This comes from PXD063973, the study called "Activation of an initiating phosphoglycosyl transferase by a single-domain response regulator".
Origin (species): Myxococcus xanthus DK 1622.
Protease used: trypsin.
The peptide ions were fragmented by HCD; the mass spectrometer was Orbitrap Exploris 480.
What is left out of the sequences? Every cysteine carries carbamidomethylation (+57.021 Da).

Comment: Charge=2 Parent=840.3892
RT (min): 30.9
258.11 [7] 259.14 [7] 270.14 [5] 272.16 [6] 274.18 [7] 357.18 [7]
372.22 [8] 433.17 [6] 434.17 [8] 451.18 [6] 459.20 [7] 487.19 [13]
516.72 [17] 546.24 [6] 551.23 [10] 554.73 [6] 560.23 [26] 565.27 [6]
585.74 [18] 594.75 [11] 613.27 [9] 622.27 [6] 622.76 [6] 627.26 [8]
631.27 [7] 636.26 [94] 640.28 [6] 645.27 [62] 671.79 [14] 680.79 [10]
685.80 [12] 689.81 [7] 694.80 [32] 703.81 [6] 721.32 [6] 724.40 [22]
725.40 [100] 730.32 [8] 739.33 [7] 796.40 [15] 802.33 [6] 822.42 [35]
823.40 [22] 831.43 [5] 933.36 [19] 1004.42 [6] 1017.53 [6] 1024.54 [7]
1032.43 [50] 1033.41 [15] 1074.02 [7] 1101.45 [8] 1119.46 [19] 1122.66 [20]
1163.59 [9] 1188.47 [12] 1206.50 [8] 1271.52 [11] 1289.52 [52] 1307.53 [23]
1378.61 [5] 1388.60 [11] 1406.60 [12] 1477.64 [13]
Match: YDAHPMSMVSSTVAAL 0.99
Formula: C72H114N18O24S2 | Mass error: -3.4 ppm | Matched intensity: 45% | Bond coverage: 9 of 15 | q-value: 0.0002 | Protein match: Citrate synthase (gltA, Q1D6L0) | Species: Myxococcus xanthus | Precursor neutral mass: 1678.764 Da | Order taken from the database: Y1-H4, P5-S7, A15-L16
Assignments: 274.18 = y3 +AAL | 487.19 = b4 | 802.33 = b7 +PMS | 933.36 = b8 +M | 1032.43 = b9 +V | 516.72 = b9++ | 1119.46 = b10 +S | 560.23 = b10++ | 1206.50 = b11 +S | 1307.53 = b12 +T | 1406.60 = b13 +V | 703.81 = b13++ | 1477.64 = b14 +A | 739.33 = b14++ | 1101.45 = b10-H2O | 551.23 = b10-H2O++ | 1188.47 = b11-H2O | 594.75 = b11-H2O++ | 1289.52 = b12-H2O | 645.27 = b12-H2O++ | 1388.60 = b13-H2O | 694.80 = b13-H2O++ | 730.32 = b14-H2O++ | 459.20 = a4 | 1378.61 = a13 | 272.16 = int. TVA | 546.24 = int. PMSMV